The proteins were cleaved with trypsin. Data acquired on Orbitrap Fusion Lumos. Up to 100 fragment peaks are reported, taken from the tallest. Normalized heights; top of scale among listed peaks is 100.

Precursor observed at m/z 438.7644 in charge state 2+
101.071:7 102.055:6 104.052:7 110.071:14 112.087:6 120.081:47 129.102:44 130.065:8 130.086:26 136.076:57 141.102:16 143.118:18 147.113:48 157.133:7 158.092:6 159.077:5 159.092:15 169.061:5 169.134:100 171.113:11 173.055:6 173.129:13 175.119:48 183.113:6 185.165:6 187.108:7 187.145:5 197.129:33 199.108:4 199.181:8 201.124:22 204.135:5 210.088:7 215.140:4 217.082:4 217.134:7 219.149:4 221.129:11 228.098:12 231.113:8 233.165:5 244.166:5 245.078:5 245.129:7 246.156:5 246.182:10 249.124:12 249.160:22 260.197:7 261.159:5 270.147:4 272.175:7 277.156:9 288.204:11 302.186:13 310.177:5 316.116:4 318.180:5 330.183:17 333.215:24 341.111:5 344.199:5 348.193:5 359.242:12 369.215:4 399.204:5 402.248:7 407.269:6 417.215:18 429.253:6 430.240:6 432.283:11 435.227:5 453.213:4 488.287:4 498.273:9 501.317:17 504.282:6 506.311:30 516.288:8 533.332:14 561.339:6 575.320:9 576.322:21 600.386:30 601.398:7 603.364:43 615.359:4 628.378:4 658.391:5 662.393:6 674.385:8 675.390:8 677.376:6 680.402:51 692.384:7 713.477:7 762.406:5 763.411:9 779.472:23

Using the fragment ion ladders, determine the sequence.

The neutral mass of the precursor (m/z 438.7644, 2+) is 875.514 Da.

y series, reading in from the C-terminus, initial value water plus a proton (19.018):
y1 147.113: +128.095 = K
y2 246.182: +99.069 = V
y3 333.215: +87.033 = S
y4 432.283: +99.068 = V
y5 533.332: +101.049 = T
y6 680.402: +147.070 = F
y7 779.472: +99.070 = V
Intact peptide (MH+) less the final y ion: 97.05 = P

Reading from the N-terminal end, the b series starts at a proton (1.007):
b2 197.129: +196.122 = maybe P + V; order not shown
b3 344.199: +147.070 = F

This spectrum was matched to PVFTVSVK, which has a computed mass of 875.512 Da.

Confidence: very high
Ion assignments: 147.113 y(1) | 246.182 y(2) | 333.215 y(3) | 432.283 y(4) | 533.332 y(5) | 680.402 y(6) | 779.472 y(7) | 197.129 b(2) | 344.199 b(3) | 129.102 y(1)-H2O | 130.086 y(1)-NH3 | 662.393 y(6)-H2O | 169.134 a(2) | 330.183 int. VFT-H2O | 348.193 int. VFT | 435.227 int. FTVS | 120.081 imm(F)